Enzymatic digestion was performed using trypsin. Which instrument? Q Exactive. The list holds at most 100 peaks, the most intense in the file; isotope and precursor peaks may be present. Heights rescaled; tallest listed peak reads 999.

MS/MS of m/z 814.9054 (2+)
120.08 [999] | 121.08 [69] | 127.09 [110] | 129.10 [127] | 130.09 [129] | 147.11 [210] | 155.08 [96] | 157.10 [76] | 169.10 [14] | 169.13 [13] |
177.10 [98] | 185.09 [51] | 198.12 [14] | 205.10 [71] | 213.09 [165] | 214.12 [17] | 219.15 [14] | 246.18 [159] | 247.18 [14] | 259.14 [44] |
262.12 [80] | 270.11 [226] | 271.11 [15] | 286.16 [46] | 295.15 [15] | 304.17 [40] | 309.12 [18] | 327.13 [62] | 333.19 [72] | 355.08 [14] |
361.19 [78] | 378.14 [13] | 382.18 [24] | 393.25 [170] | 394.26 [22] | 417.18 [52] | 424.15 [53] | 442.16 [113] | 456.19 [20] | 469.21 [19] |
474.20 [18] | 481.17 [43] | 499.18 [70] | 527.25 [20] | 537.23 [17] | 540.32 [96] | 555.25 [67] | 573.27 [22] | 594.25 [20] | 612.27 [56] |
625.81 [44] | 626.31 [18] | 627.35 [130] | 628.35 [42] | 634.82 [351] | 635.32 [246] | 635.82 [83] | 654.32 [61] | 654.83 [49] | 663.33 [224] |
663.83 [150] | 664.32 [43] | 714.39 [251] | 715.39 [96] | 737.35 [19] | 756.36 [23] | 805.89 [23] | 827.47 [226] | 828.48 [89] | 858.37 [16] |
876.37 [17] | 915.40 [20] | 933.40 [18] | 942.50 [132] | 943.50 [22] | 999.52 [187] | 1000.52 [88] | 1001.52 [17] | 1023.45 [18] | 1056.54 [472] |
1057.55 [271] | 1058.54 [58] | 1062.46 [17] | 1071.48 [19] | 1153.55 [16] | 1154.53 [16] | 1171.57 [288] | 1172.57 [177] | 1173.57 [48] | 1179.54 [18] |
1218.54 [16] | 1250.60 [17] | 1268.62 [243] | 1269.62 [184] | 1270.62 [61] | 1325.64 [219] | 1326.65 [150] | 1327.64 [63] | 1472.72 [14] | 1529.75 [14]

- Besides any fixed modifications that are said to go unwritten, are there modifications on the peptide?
  No.

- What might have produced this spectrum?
  VGFGPDGGDLSSFFVK, probability 0.99

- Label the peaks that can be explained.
  - imm F, 120.08
- y_10, 1056.54
- y_12++, 634.82
- y_11, 1171.57
- y_10 isotope, 1057.55
- y_6, 714.39
- y_12++ isotope, 635.32
- y_12, 1268.62
- int(GPD), 270.11
- y_7, 827.47
- y_13++, 663.33
- y_13, 1325.64
- y_1, 147.11
- y_9, 999.52
- y_12 isotope, 1269.62
- y_11 isotope, 1172.57
- y_3, 393.25
- int(PD), 213.09
- y_2, 246.18
- y_13 isotope, 1326.65
- y_13++ isotope, 663.83
- y_8, 942.50
- y_5, 627.35
- y_1-NH3, 130.09
- a_2, 129.10
- int(PDGGD), 442.16
- int(GP-CO), 127.09
- int(GF-CO), 177.10
- int(GP), 155.08
- y_4, 540.32
- y_6 isotope, 715.39
- y_9 isotope, 1000.52
- y_12++ 2nd isotope, 635.82
- int(GFG), 262.12
- b_4, 361.19
- b_2, 157.10
- a_4, 333.19
- int(GF), 205.10
- imm F isotope, 121.08
- int(GPDG), 327.13
- y_13-H2O++, 654.32
- y_12 2nd isotope, 1270.62
- y_10 2nd isotope, 1058.54
- int(FGPD), 417.18
- int(PD-CO), 185.09
- y_13-H2O++ isotope, 654.83
- y_11 2nd isotope, 1173.57
- b_3-H2O, 286.16
- y_12-H2O++, 625.81
- y_13++ 2nd isotope, 664.32
- y_5 isotope, 628.35
- b_3, 304.17
- int(SFF), 382.18
- p-H2O++, 805.89
- y_15-H2O++, 756.36
- y_3 isotope, 394.26
- y_8 isotope, 943.50
- b_6, 573.27
- b_12-H2O, 1071.48
- int(SSFF), 469.21
- y_9 2nd isotope, 1001.52
- y_12-H2O, 1250.60
- y_11-H2O, 1153.55
- int(GPD) isotope, 271.11
- int(FF), 295.15
- y_14, 1472.72
- y_2 isotope, 247.18

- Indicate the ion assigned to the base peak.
  At m/z 120.08 the ion is imm F, which denotes the immonium ion of phenylalanine.

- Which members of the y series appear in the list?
  y1, y2, y3, y4, y5, y6, y7, y8, y9, y10, y11, y12, y13 and y14.

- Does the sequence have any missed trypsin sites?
  Missed cleavages: none.

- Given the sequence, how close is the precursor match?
  Error +4.9 ppm vs. calculated m/z 814.9014.